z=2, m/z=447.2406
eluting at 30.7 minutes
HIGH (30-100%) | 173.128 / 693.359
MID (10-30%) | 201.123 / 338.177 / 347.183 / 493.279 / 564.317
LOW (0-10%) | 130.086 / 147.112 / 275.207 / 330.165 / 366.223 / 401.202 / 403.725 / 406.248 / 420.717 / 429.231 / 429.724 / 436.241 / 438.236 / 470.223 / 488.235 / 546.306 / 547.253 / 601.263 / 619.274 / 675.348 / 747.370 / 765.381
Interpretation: SIEASMKK
Match probability: 99%
Chemical formula: C37H68N10O13S | Theoretical neutral mass: 892.4688 Da | Precursor error: -2.4 ppm | Observed mass: 892.467 Da | Stretches of unproven order: none
Identified fragments: 693.359: y6; 173.128: a2; 564.317: y5; 201.123: b2; 347.183: y6 2+; 493.279: y4; 338.177: y6-H2O 2+; 438.236: prec-H2O 2+; 330.165: b3; 675.348: y6-H2O; 403.725: y7 2+; 601.263: b6-H2O; 401.202: b4; 747.370: b7; 147.112: y1; 619.274: b6; 406.248: y3; 275.207: y2; 488.235: b5; 546.306: y5-H2O; 130.086: y1-NH3; 470.223: b5-H2O

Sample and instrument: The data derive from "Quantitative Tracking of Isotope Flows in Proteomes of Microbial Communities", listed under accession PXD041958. Chemoautotrophic acid mine drainage biofilms grown in laboratory bioreactors with (15NH4)2SO4 as nitrogen source; whole-cell protein extract digested and analysed by LC-MS/MS on an LTQ Orbitrap Velos with Orbitrap MS2. Recorded for this sample: organism: acid mine drainage microbial community; material: biofilm; time: time point 0; setting: laboratory bioreactor, 40 °C, aerobic. Protease: trypsin. The spectra come from LTQ Orbitrap Velos, and fragmentation was by CID.